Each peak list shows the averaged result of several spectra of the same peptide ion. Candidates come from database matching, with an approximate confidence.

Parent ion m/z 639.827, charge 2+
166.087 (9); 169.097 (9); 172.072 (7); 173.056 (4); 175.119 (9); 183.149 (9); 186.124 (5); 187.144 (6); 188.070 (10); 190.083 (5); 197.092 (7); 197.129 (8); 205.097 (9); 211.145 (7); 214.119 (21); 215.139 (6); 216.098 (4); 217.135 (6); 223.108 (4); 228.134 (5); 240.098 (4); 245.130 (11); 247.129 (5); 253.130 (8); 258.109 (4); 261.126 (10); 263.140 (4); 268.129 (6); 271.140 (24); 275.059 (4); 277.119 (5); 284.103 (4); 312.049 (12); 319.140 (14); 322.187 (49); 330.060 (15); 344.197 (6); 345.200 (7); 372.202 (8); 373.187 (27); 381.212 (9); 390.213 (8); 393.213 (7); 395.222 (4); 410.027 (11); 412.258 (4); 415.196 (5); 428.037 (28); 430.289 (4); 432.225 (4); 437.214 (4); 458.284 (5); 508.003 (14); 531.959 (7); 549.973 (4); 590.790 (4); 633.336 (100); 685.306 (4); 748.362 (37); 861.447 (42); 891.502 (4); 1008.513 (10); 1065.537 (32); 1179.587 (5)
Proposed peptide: VNGFLDPVDFR
How sure: 99%
Chemical formula: C59H87N15O17 | Calculated monoisotopic mass: 1277.6404 Da | Matched intensity: 54% | Backbone bonds with an ion: 9 of 10 | Protein match: Uncharacterized lipoprotein YeaY (yeaY, P0AA91) | Location: 101-111 | Protein's organism: Escherichia coli | Order taken from the database: P7-V8
Marked peaks:
633.336  y5
322.187  y2
861.447  y7
748.362  y6
1065.537  y9
271.140  b3
214.119  b2
319.140  internal-NGF
1008.513  y8
205.097  internal-GF
175.119  y1
197.129  internal-PV
253.130  b3-H2O
197.092  b2-NH3
172.072  internal-NG
1179.587  y10
186.124  a2
432.225  internal-NGFL
437.214  y3

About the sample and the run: Derived from Escherichia coli. Method used for fragmentation: HCD.